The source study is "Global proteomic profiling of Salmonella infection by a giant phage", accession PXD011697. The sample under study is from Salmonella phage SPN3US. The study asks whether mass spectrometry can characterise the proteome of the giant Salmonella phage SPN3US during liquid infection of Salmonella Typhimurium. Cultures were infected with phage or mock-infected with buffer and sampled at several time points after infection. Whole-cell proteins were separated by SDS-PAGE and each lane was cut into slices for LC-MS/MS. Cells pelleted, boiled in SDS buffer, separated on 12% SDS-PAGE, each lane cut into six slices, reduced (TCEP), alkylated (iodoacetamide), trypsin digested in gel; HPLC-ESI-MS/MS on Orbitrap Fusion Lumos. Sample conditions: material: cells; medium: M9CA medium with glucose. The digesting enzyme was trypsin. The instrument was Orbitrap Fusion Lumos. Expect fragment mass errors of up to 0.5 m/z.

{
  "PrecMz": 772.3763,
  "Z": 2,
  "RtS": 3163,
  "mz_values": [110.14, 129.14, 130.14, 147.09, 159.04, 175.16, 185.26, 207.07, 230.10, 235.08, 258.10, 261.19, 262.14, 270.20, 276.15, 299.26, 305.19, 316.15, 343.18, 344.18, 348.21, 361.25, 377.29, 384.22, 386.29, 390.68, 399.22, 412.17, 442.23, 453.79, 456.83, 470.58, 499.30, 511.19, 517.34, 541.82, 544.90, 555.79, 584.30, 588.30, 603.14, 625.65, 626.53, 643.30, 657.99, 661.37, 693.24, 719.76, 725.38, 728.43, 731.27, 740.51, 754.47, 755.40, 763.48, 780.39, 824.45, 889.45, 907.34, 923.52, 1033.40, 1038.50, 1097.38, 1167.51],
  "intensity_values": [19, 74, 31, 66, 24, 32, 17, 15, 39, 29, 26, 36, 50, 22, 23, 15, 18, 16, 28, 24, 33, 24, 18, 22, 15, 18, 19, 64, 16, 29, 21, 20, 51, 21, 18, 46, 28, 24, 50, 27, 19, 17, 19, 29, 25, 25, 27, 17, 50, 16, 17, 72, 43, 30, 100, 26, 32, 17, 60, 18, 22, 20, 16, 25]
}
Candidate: SAAM[Oxidation]EDVVHALQEK [confident, 99%]
Molecular formula: C64H106N18O24S
Theoretical neutral mass: 1542.7348 Da
Intensity explained: 37%
Bond coverage: 11 of 13
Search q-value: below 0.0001
Matched peaks:
110.14,H immonium
129.14,y1-H2O
147.09,y1
159.04,b2
230.10,b3
258.10,y2-H2O
276.15,y2
377.29,b4
517.34,y4
584.30,y10^2
588.30,y5
603.14,b6-H2O
657.99,y11^2
693.24,y12^2
725.38,y6
763.48,prec-H2O^2
824.45,y7
923.52,y8
1038.50,y9
1167.51,y10